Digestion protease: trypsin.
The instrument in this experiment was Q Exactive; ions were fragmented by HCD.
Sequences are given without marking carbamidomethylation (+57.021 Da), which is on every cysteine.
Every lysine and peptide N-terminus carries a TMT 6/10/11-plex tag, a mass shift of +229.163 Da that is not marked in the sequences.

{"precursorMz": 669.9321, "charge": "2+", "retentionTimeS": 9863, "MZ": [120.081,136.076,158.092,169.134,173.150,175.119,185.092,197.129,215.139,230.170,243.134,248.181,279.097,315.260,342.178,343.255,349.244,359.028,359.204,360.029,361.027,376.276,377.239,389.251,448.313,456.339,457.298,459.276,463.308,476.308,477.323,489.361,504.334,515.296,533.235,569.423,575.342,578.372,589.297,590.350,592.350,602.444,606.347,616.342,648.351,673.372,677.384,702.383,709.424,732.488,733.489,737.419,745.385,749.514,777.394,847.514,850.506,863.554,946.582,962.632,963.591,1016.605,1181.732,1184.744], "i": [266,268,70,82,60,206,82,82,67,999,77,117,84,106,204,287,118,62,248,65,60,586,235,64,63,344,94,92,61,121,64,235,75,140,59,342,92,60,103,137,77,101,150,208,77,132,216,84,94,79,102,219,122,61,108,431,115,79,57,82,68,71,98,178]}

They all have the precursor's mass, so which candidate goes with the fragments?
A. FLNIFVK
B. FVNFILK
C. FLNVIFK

It is B, FVNFILK. Ion matches (b and y): 4 for A, 12 for B and 4 for C.

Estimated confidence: very high
Peak annotations: 376.276: y1+; 489.361: y2+; 602.444: y3+; 749.514: y4+; 863.554: y5+; 962.632: y6+; 377.239: b1+; 476.308: b2+; 590.350: b3+; 737.419: b4+; 850.506: b5+; 963.591: b6+; 732.488: y4-NH3+; 349.244: a1+; 448.313: a2+; 709.424: a4+; 120.081: Imm-F; 230.170: whole tag